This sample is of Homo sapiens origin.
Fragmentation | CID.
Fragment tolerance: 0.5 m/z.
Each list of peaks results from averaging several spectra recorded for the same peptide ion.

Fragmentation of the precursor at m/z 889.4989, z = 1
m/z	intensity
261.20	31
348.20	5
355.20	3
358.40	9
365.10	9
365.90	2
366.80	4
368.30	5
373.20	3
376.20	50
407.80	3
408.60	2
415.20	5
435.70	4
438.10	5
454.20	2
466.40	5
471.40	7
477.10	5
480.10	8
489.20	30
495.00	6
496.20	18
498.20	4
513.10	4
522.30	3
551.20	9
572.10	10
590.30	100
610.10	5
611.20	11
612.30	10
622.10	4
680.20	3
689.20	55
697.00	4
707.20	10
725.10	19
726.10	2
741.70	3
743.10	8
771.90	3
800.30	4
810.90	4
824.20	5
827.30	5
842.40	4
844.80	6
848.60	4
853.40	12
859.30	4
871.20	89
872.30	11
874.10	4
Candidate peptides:
1) SIVTLDGGK (confidence 0.99)
Modifications: none | Bonds covered: 5 of 8 | From protein: Fatty acid-binding protein, heart (FABP3, P05413) | Order taken from the database: S1-I2, G7-K9
What each peak is: y3 = 261.20; y4 = 376.20; y5 = 489.20; b5-H2O = 496.20; y6 = 590.30; b6-H2O = 611.20; y7 = 689.20